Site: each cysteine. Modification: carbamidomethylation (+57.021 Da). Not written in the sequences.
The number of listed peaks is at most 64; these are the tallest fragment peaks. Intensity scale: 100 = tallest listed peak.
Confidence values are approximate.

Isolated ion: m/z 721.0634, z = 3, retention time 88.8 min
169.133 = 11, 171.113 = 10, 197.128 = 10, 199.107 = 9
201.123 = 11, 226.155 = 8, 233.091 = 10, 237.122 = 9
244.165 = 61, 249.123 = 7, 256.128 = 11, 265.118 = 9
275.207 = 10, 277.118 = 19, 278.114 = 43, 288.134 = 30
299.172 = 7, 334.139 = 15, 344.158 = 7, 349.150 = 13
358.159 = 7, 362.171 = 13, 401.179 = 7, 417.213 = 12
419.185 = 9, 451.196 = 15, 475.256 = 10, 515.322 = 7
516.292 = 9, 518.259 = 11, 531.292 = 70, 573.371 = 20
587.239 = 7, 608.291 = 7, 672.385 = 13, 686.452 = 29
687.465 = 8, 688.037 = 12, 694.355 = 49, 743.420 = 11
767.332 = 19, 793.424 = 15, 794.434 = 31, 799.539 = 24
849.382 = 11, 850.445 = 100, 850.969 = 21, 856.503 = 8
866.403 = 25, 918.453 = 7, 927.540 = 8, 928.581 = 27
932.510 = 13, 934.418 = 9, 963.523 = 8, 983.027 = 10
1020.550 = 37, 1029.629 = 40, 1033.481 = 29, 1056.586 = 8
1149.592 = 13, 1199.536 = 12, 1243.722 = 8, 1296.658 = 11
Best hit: VPTYLGSAEDVTELINALKK
Probability correct: 0.99
Could also be: none
PTMs: none
Elemental formula: C97H161N23O32
Calculated monoisotopic mass: 2160.1678 Da
Mass error: +0.3 ppm
Share of listed intensity explained: 31%
Protein match: fructose-bisphosphatase (FBP, D8LLS2)
Taxon: Ectocarpus siliculosus
Observed mass: 2160.168 Da
Order taken from the database: G6-E9, N16-L18
Fragment annotation: 275.21 [y2] | 573.37 [y5] | 686.45 [y6] | 799.54 [y7] | 928.58 [y8] | 1029.63 [y9] | 515.32 [y9^2] | 1243.72 [y11] | 794.43 [y15^2] | 850.97 [y16^2] | 932.51 [y17^2] | 983.03 [y18^2] | 688.04 [y19^3] | 197.13 [b2] | 918.45 [b9] | 1033.48 [b10] | 169.13 [a2] | 299.17 [internal-INA] | 344.16 [internal-PTY-18] | 362.17 [internal-PTY] | 475.26 [internal-PTYL]
Likely also present: SSVLEALAGVPFPR, 2+, precursor 721.90. Ions: 516.29 [y4] | 672.39 [y6] | 743.42 [y7] | 856.50 [y8] | 927.54 [y9] | 1056.59 [y10]

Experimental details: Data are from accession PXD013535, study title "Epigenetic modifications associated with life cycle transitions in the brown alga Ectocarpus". The analysed material came from Ectocarpus siliculosus. Sample conditions: strain: Ec32; material: histones from isolated nuclei; extract: acid-extracted histones, SDS-PAGE gel band, protease digest. Enzyme used for proteolysis: trypsin. Measured on Q Exactive HF-X (HCD).